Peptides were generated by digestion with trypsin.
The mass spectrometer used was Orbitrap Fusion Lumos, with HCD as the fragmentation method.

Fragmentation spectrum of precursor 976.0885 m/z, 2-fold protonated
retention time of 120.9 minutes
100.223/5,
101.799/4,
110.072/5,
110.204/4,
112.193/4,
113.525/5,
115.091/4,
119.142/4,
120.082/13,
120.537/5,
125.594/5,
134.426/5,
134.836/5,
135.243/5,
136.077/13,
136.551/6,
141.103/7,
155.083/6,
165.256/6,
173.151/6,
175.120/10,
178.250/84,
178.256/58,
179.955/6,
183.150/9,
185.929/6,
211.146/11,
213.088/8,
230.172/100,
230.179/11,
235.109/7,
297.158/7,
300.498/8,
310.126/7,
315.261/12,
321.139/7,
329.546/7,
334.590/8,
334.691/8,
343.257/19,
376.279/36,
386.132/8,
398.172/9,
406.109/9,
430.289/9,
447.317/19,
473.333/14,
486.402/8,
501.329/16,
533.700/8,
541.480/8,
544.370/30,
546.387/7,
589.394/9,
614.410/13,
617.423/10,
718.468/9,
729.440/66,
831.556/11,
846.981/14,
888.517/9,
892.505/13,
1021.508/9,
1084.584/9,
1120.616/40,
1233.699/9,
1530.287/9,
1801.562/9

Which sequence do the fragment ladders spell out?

With a charge of 2+, the precursor at m/z 976.0885 amounts to 1950.162 Da as a neutral molecule.

y ladder (C-terminus first), start = water + proton (19.018):
y1 376.279: +357.261 = K(+229.16)
y2 447.317: +71.038 = A
y3 546.387: +99.070 = V
y4 617.423: +71.036 = A
y5 718.468: +101.045 = T
y6 831.556: +113.088 = L/I
MH+ - last y ion: 1119.61 = a stretch of undetermined residues

Starting from a proton (1.007), the b series reads from the N-terminus:
b1 343.257: +342.250 = L/I with the terminal +229.16
b2 430.289: +87.032 = S
b3 501.329: +71.040 = A
b4 614.410: +113.081 = L/I
b5 729.440: +115.030 = D
b6 892.505: +163.065 = Y
b8 1120.616: +228.111 = a gap consistent with D + L/I, or E + V, or M + P
b9 1233.699: +113.083 = L/I

So far the sequence reads [TMT6plex]-LSALDY[gap 228.111]LTAVAK[TMT6plex], with masses in place of the unread parts. L is written for L/I.

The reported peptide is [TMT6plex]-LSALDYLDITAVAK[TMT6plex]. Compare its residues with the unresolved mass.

LD accounts for the 228.111 gap (calc. 228.111).
Its calculated mass is 1950.144 Da, and the precursor gives 1950.162.

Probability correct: 0.99
Annotation: 376.279 (y1) | 447.317 (y2) | 546.387 (y3) | 617.423 (y4) | 718.468 (y5) | 831.556 (y6) | 343.257 (b1) | 430.289 (b2) | 501.329 (b3) | 614.410 (b4) | 729.440 (b5) | 892.505 (b6) | 1120.616 (b8) | 1233.699 (b9) | 315.261 (a1) | 473.333 (a3) | 136.077 (imm(Y)) | 230.172 (intact tag)